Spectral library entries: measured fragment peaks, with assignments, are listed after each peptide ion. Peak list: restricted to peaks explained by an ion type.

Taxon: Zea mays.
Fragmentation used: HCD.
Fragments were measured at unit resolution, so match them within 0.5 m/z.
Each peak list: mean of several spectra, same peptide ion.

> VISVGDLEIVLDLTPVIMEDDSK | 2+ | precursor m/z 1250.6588
185.2 , 23 a2 / 213.3 , 15 b2 / 282.2 , 25 b3-H2O / 300.3 , 18 b3 / 464.3 , 20 y4 / 553.4 , 24 b6-H2O / 593.3 , 24 y5 / 666.4 , 16 b7-H2O
724.4 , 50 y6 / 725.4 , 27 y6+i / 795.6 , 36 b8-H2O / 796.6 , 15 b8-H2O+i / 813.6 , 27 b8 / 837.5 , 32 y7 / 908.7 , 14 b9-H2O / 926.6 , 18 b9
1033.5 , 100 y9 / 1034.6 , 40 y9+i / 1134.6 , 45 y10 / 1135.7 , 31 y10+i / 1247.7 , 27 y11 / 1362.7 , 47 y12 / 1363.7 , 27 y12+i / 1475.9 , 42 y13
1476.9 , 29 y13+i / 1574.9 , 41 y14 / 1576.0 , 21 y14+i
How sure: 99%

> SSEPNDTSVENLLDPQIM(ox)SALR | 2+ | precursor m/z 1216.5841
175.2 , 12 b2 or y1 / 446.4 , 7 y4 / 497.3 , 7 b5-H2O / 515.4 , 6 b5 / 593.4 , 10 y5 / 714.3 , 12 b7-NH3 / 715.4 , 6 b7-NH3+i / 914.5 , 6 y8-NH3
917.4 , 9 b9 / 931.6 , 100 y8 / 932.6 , 24 y8+i / 1046.6 , 25 y9 or b10 / 1065.1 , 9 y19^2 / 1159.7 , 15 y10 / 1160.7 , 9 y10+i / 1272.9 , 9 y11
1386.8 , 13 y12 / 1516.0 , 16 y13 / 1516.9 , 7 y13+i / 1615.0 , 6 y14
How sure: 99%

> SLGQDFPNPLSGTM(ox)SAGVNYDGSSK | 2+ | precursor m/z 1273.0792
173.1 , 50 a2 / 360.2 , 23 y4-H2O / 369.3 , 22 b4-NH3 / 378.3 , 88 y4 / 483.3 , 31 b5-H2O / 493.3 , 46 y5 / 501.4 , 29 b5 / 620.4 , 31 a6
630.3 , 32 b6-H2O / 648.4 , 35 b6 / 656.3 , 46 y6 / 770.5 , 90 y7 / 859.5 , 27 b8 / 869.6 , 26 y8 / 926.5 , 100 y9 / 927.5 , 46 y9+i
997.6 , 44 y10 / 998.7 , 28 y10+i / 1084.6 , 49 y11 / 1085.7 , 27 y11+i / 1213.8 , 24 b12 / 1231.7 , 32 y12 / 1389.7 , 57 y14 / 1390.6 , 44 y14+i
1476.7 , 86 y15 / 1477.7 , 43 y15+i / 1686.9 , 71 y17 / 1687.9 , 53 y17+i / 1897.8 , 28 y19 / 1898.8 , 36 y19+i
How sure: 99%